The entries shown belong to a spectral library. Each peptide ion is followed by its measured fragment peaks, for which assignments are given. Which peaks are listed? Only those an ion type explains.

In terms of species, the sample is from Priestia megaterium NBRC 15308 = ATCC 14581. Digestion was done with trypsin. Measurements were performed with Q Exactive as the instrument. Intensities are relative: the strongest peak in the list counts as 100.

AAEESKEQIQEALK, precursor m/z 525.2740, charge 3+
115.087 91 a2
129.102 100 y1-H2O
130.086 27 y1-NH3
143.081 56 b2
147.113 36 y1
173.092 13 internal AE-CO
198.123 7 internal SK-H2O
201.087 16 internal AE
216.134 24 internal SK
258.108 11 internal EQ
260.196 14 y2
329.145 9 internal QEA
331.233 17 y3
460.275 14 y4
570.323 8 y5-H2O
571.308 17 y5-NH3
588.335 17 y5
701.419 16 y6
705.352 7 b13-H2O 2+
812.450 9 y7-NH3
829.474 13 y7
958.519 25 y8
1173.648 10 y10
1413.717 7 y12-H2O
Reliability: 0.99